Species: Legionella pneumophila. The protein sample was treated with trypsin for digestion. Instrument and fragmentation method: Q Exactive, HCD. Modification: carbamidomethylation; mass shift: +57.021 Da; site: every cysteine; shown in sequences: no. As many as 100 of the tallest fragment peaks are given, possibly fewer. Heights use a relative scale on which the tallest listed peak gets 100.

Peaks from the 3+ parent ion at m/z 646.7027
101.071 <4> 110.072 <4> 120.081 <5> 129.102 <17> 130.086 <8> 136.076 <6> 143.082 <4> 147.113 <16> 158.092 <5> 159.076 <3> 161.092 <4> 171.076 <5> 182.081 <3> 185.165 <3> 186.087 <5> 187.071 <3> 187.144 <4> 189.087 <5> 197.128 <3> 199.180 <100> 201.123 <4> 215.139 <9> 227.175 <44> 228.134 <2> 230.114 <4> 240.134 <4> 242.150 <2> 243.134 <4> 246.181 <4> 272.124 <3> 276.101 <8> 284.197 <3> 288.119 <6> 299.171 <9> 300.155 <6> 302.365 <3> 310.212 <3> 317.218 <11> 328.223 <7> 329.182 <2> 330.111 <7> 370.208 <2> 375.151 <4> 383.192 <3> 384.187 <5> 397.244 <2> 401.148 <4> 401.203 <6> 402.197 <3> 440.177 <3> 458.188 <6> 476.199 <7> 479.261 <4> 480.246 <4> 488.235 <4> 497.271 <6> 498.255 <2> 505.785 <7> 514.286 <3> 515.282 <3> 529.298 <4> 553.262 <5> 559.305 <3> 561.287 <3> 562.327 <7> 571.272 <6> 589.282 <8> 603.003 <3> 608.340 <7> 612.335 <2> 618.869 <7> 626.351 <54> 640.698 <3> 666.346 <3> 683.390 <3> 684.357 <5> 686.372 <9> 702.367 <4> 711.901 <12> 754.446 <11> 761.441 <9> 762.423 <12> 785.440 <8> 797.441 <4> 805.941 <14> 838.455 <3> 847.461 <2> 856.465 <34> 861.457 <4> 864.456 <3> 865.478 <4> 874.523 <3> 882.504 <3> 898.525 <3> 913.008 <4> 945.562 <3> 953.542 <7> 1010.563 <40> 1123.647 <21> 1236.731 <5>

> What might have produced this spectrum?
LLTSTGEIIGAQKPPDAVK, probability 0.99

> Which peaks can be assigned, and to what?
y1 at 147.113 | y2 at 246.181 | y3 at 317.218 | y5 at 529.298 | y6 at 626.351 | y7 at 754.446 | y8 at 882.504 | y9 at 953.542 | y10 at 1010.563 | y10++ at 505.785 | y11 at 1123.647 | y11++ at 562.327 | y12 at 1236.731 | y12++ at 618.869 | y13++ at 683.390 | y14++ at 711.901 | y15++ at 762.423 | y16++ at 805.941 | y17++ at 856.465 | y18++ at 913.008 | b2 at 227.175 | b3 at 328.223 | b7 at 702.367 | y1-H2O at 129.102 | y1-NH3 at 130.086 | y6-H2O at 608.340 | y8-NH3 at 865.478 | y10-NH3++ at 497.271 | y17-H2O++ at 847.461 | b3-H2O at 310.212 | b4-H2O at 397.244 | b7-H2O at 684.357 | b8-H2O at 797.441 | b17-NH3++ at 838.455 | a2 at 199.180 | parent-H2O+++ at 640.698 | int(TG) at 159.076 | int(TS-CO) at 161.092 | int(TS-H2O) at 171.076 | int(GE) at 187.071 | int(LT-CO) at 187.144 | int(TS) at 189.087 | int(LT-H2O) at 197.128 | int(LT) at 215.139 | int(IGA) at 242.150 | int(EI) at 243.134 | int(IIG) at 284.197 | int(TGE) at 288.119 | int(GEI) at 300.155 | int(IGAQ) at 370.208 | int(STGE) at 375.151 | int(PDAV) at 383.192 | int(TGEI) at 401.203 | int(PPDAV) at 480.246 | imm Q at 101.071

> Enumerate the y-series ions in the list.
y1, y2, y3, y5, y6, y7, y8, y9, y10, y11, y12, y13, y14, y15, y16, y17 and y18.

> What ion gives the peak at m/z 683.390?
Peak m/z 683.390 -> y13++: the last 13 residues (EIIGAQKPPDAVK), charge 2+.